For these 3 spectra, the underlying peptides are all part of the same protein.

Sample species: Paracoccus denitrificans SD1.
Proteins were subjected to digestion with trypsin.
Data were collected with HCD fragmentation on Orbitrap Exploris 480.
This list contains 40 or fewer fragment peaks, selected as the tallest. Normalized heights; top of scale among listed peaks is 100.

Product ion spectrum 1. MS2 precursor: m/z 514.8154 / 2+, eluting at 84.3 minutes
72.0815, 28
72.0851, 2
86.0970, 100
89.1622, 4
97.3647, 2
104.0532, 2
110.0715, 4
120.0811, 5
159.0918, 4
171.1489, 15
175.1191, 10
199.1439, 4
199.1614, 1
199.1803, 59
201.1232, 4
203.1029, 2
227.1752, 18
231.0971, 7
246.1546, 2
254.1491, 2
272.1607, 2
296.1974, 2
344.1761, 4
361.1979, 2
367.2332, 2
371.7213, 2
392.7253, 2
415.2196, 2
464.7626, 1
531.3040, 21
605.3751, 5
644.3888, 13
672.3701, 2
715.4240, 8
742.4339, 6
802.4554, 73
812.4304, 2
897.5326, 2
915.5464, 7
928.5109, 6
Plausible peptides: {"LLSALGLWR": "99%"}
Assignments:
72.0815, 28 (none)
72.0851, 2 (none)
86.0970, 100 (imm. L/I)
89.1622, 4 (none)
97.3647, 2 (none)
104.0532, 2 (none)
110.0715, 4 (none)
120.0811, 5 (none)
159.0918, 4 (imm. W)
171.1489, 15 (none)
175.1191, 10 (y1)
199.1439, 4 (none)
199.1614, 1 (none)
199.1803, 59 (a2)
201.1232, 4 (int. LS)
203.1029, 2 (none)
227.1752, 18 (b2)
231.0971, 7 (none)
246.1546, 2 (none)
254.1491, 2 (int. LSA-H2O)
272.1607, 2 (int. LSA)
296.1974, 2 (b3-H2O)
344.1761, 4 (none)
361.1979, 2 (y2)
367.2332, 2 (b4-H2O)
371.7213, 2 (none)
392.7253, 2 (y7-H2O^2)
415.2196, 2 (none)
464.7626, 1 (none)
531.3040, 21 (y4)
605.3751, 5 (none)
644.3888, 13 (y5)
672.3701, 2 (none)
715.4240, 8 (y6)
742.4339, 6 (none)
802.4554, 73 (y7)
812.4304, 2 (none)
897.5326, 2 (y8-H2O)
915.5464, 7 (y8)
928.5109, 6 (none)

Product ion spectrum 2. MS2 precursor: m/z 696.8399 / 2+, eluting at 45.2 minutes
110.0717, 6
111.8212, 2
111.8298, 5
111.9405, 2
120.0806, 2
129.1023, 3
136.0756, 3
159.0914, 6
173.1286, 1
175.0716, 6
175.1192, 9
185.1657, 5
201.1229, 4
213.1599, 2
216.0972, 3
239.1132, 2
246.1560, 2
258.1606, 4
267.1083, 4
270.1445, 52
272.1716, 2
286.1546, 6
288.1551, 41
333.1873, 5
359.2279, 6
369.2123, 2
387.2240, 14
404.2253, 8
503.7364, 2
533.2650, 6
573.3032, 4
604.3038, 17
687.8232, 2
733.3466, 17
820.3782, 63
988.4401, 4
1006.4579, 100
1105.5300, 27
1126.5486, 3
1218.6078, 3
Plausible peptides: {"SSIVWSEAEASAR": "99%"}
Assignments:
110.0717, 6 (none)
111.8212, 2 (none)
111.8298, 5 (none)
111.9405, 2 (none)
120.0806, 2 (none)
129.1023, 3 (none)
136.0756, 3 (none)
159.0914, 6 (imm. W)
173.1286, 1 (int. SI-CO)
175.0716, 6 (b2)
175.1192, 9 (y1)
185.1657, 5 (int. IV-CO)
201.1229, 4 (int. SI)
213.1599, 2 (int. IV)
216.0972, 3 (none)
239.1132, 2 (none)
246.1560, 2 (y2)
258.1606, 4 (int. VW-CO)
267.1083, 4 (none)
270.1445, 52 (b3-H2O)
272.1716, 2 (none)
286.1546, 6 (int. VW)
288.1551, 41 (b3)
333.1873, 5 (y3)
359.2279, 6 (a4)
369.2123, 2 (b4-H2O)
387.2240, 14 (b4)
404.2253, 8 (y4)
503.7364, 2 (y9^2)
533.2650, 6 (y5)
573.3032, 4 (b5)
604.3038, 17 (y6)
687.8232, 2 (none)
733.3466, 17 (y7)
820.3782, 63 (y8)
988.4401, 4 (y9-H2O)
1006.4579, 100 (y9)
1105.5300, 27 (y10)
1126.5486, 3 (none)
1218.6078, 3 (y11)

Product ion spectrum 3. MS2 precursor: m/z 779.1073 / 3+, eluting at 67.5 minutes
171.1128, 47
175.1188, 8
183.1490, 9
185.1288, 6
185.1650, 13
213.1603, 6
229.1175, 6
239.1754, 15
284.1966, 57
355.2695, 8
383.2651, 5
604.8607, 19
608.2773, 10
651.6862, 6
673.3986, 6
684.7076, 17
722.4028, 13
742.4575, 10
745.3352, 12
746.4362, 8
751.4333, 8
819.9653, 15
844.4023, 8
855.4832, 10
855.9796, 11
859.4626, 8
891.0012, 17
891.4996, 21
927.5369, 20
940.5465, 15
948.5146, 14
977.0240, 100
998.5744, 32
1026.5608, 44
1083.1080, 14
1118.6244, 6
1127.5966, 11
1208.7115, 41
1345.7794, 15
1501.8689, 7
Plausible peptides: {"VALVGDAAHGVHPIAGQGLNLGLR": "99%"}
Assignments:
171.1128, 47 (b2)
175.1188, 8 (y1)
183.1490, 9 (none)
185.1288, 6 (int. AL)
185.1650, 13 (int. LV-CO)
213.1603, 6 (int. LV)
229.1175, 6 (none)
239.1754, 15 (none)
284.1966, 57 (b3)
355.2695, 8 (a4)
383.2651, 5 (b4)
604.8607, 19 (y12^2)
608.2773, 10 (none)
651.6862, 6 (none)
673.3986, 6 (none)
684.7076, 17 (y21^3)
722.4028, 13 (y22^3)
742.4575, 10 (y7)
745.3352, 12 (none)
746.4362, 8 (none)
751.4333, 8 (y15^2)
819.9653, 15 (y16^2)
844.4023, 8 (none)
855.4832, 10 (y17^2)
855.9796, 11 (y17^2 13C)
859.4626, 8 (none)
891.0012, 17 (y18^2)
891.4996, 21 (y18^2 13C)
927.5369, 20 (y9)
940.5465, 15 (none)
948.5146, 14 (y19^2)
977.0240, 100 (y20^2)
998.5744, 32 (y10)
1026.5608, 44 (y21^2)
1083.1080, 14 (y22^2)
1118.6244, 6 (y23^2)
1127.5966, 11 (b12)
1208.7115, 41 (y12)
1345.7794, 15 (y13)
1501.8689, 7 (y15)

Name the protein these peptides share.
2-octaprenyl-3-methyl-6-methoxy-1,4-benzoquinol hydroxylase / 2-octaprenyl-6-methoxyphenol hydroxylase (Pden_2670, A1B5G3).

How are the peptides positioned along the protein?
LLSALGLWR (72-80), SSIVWSEAEASAR (236-248), VALVGDAAHGVHPIAGQGLNLGLR (297-320).

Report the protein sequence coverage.
The peptides include 46 of the 419 residues of the protein (11%).